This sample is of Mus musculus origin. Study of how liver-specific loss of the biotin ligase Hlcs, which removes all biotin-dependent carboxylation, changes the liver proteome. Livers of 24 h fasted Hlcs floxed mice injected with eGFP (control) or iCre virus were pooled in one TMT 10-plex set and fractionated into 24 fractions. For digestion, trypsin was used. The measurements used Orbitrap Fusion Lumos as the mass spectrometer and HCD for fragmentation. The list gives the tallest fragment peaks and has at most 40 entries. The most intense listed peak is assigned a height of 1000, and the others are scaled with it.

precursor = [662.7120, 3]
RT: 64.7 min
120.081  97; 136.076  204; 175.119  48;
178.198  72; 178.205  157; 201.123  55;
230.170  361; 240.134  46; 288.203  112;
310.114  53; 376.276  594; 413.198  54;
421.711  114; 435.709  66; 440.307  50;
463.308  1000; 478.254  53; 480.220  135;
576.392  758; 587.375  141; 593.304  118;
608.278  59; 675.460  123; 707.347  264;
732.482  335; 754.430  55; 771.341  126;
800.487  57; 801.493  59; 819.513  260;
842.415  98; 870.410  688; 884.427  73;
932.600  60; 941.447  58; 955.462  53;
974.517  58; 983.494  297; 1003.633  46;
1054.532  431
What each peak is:
m/z 376.276: y(1) +K[TMT6plex]
m/z 463.308: y(2) +S
m/z 576.392: y(3) +L
m/z 675.460: y(4) +V
m/z 732.482: y(5) +G
m/z 819.513: y(6) +S
m/z 932.600: y(7) +L
m/z 1003.633: y(8) +A
m/z 480.220: b(5)
m/z 593.304: b(6) +I
m/z 707.347: b(7) +N
m/z 870.410: b(8) +Y
m/z 435.709: b(8)²⁺
m/z 983.494: b(9) +L
m/z 1054.532: b(10) +A
m/z 842.415: a(8)
m/z 201.123: int LS
m/z 310.114: int GHD
m/z 136.076: imm. Y
m/z 230.170: intact tag
Suggested sequence: VAGHDINYLALSGVLSK[TMT6plex] (confident)
Modified residues: a TMT 6/10/11-plex tag on K17 | Chemical formula: C87[13C]4H149N22[15N]O26 | Precursor mass error: -0.3 ppm | Explained intensity: 79% | Bond coverage: 12 of 16 | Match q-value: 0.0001 | Protein: Alpha-methylacyl-CoA racemase (Amacr, O09174) | Protein positions: 118-134 | Taxon: Mus musculus | Measured neutral mass: 1985.114 Da